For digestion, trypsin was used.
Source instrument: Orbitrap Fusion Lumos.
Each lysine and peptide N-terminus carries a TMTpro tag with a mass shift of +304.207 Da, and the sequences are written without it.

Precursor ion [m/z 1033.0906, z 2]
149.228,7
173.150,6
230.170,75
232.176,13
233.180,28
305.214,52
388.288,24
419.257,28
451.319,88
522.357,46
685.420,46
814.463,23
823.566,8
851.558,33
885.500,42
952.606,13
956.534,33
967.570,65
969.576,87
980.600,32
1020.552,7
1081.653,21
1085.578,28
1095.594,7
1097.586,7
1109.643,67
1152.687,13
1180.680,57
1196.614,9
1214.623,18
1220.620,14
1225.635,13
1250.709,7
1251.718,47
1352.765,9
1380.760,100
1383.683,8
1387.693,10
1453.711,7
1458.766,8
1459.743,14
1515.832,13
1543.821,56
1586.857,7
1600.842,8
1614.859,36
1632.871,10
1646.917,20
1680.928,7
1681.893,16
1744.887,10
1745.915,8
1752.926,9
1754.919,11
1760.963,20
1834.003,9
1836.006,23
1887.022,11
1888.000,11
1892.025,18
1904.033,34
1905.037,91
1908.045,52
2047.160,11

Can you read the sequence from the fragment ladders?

For precursor m/z 1033.0906 and charge 2+: neutral mass 2064.167 Da.

y ladder, starting at 19.018 for water plus a proton, read from the C-terminus:
y1 451.319: +432.301 = K(+304.21)
y2 522.357: +71.038 = A
y3 685.420: +163.063 = Y
y4 814.463: +129.043 = E
y5 885.500: +71.037 = A
y6 956.534: +71.034 = A
y7 1085.578: +129.044 = E
y8 1214.623: +129.045 = E
y9 1646.917: +432.294 = K(+304.21)
Remainder from the last y ion to MH+: 418.26 = N with the terminal +304.21

b ions: N-terminus first, starting mass one proton (1.007):
b1 419.257: +418.250 = N with the terminal +304.21
b2 851.558: +432.301 = K(+304.21)
b3 980.600: +129.042 = E
b4 1109.643: +129.043 = E
b5 1180.680: +71.037 = A
b6 1251.718: +71.038 = A
b7 1380.760: +129.042 = E
b8 1543.821: +163.061 = Y
b9 1614.859: +71.038 = A
Last b ion to whole peptide (MH+, less water): 432.30 = K(+304.21)

Peptide match NKEEAAEYAK; calc. mass 2064.167 Da.

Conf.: confident
Annotation:
* 451.319 = y1
* 522.357 = y2
* 685.420 = y3
* 814.463 = y4
* 885.500 = y5
* 956.534 = y6
* 1085.578 = y7
* 1214.623 = y8
* 1646.917 = y9
* 419.257 = b1
* 851.558 = b2
* 980.600 = b3
* 1109.643 = b4
* 1180.680 = b5
* 1251.718 = b6
* 1380.760 = b7
* 1543.821 = b8
* 1614.859 = b9
* 1196.614 = y8-H2O
* 823.566 = a2
* 952.606 = a3
* 1081.653 = a4
* 1152.687 = a5
* 1352.765 = a7
* 1515.832 = a8
* 1586.857 = a9
* 305.214 = cleaved tag